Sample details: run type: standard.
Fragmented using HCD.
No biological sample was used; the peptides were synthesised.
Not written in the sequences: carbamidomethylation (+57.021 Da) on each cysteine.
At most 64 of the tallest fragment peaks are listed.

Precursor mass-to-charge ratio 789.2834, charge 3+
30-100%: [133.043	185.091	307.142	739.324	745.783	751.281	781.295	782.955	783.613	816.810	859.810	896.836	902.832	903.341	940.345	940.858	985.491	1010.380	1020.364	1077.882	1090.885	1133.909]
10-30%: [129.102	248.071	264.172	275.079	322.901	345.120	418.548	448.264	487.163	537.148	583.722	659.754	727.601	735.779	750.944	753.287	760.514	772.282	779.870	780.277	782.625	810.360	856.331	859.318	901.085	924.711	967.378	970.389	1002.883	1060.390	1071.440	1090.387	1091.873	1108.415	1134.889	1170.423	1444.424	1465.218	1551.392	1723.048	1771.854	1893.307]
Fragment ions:
  129.10 y1-H2O
  133.04 imm. C(cam)
  185.09 a2
  307.14 y2
  487.16 b4
  659.75 y11++
  739.32 y6
  745.78 y13++
  750.94 y20+++
  751.28 y20+++ isotope
  772.28 y14-H2O++
  781.30 y14++
  783.61 p-NH3+++
  810.36 y7
  816.81 y15++
  896.84 y16++
  940.35 y17++
  970.39 y8
  1020.36 y18++
  1071.44 y9
Interpretation: DPNCSCAAGDSCTCAGSCKCK, 99%
Modified residues: only the fixed ones; Explained intensity: 41%